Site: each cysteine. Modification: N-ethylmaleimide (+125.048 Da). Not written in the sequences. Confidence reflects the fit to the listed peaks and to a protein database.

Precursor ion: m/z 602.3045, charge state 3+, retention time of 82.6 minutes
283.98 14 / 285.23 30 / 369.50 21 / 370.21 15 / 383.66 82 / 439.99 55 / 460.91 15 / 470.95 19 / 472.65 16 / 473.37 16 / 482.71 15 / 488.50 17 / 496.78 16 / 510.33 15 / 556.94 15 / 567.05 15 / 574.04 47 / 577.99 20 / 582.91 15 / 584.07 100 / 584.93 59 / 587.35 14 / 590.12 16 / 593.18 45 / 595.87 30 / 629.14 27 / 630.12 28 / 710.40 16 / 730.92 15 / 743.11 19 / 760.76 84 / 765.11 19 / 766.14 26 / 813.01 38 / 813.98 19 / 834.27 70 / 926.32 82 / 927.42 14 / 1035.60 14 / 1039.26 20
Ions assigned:
813.01,y6
926.32,y7 +I
1039.26,y8 +I
710.40,y12^2+
760.76,y13^2+ +T
834.27,y14^2+ +F
629.14,b6
766.14,b7 +H
383.66,b7^2+
439.99,b8^2+ +I
496.78,b9^2+ +I
369.50,b10^3+ +N
765.11,b13^2+ +EFF
813.98,y6 13C
927.42,y7 13C
Likeliest peptide: HFTSVGHIINEFFEK
Conf.: 0.99
Elemental formula: C85H121N21O23
Calculated mass: 1803.8944 Da
Share of listed intensity explained: 49%
Backbone bonds with an ion: 9 of 14
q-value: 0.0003
Observed mass: 1803.892 Da
Order not fixed by the main ion series: S4-G6, E11-F13, E14-K15

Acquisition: Protease used: trypsin. Fragmentation by CID; spectra measured on Orbitrap Fusion Lumos. MS2 resolution: low (0.5 m/z tolerance).